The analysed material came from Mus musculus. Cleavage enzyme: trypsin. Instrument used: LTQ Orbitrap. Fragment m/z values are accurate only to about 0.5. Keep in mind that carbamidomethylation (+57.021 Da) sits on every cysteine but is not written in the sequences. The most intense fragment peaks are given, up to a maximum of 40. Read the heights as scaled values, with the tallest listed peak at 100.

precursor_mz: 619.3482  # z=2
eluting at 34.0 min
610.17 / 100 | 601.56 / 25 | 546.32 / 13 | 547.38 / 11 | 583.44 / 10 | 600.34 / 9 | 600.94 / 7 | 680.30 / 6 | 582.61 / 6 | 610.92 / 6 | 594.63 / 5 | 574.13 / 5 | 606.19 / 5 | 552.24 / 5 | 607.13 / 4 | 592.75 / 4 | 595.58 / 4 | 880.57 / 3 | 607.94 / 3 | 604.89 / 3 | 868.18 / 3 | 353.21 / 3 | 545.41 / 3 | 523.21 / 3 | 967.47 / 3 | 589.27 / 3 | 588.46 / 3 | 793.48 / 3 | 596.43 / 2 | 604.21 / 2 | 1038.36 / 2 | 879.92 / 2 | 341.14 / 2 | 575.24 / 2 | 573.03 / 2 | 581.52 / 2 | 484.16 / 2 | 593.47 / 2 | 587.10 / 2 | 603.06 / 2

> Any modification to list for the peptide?
Yes, the following: a heavy SILAC label on K12.

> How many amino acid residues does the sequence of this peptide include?
Number of residues: 12.

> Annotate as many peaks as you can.
353.21 y3, 552.24 y5, 680.30 y6, 793.48 y7, 880.57 y8, 967.47 y9, 546.32 y11-H2O²⁺, 341.14 b4-NH3, 610.17 precursor-H2O²⁺

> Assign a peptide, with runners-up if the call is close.
  QAASSLQQASLK[Label:13C(6)] 0.99

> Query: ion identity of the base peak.
The peak at m/z 610.17 belongs to precursor-H2O²⁺, i.e. the whole peptide after loss of water.

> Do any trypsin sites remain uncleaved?
Zero missed sites.

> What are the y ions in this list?
y3, y5, y6, y7, y8 and y9.

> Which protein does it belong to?
Stress-70 protein, mitochondrial (Hspa9, P38647), residues 635 to 646.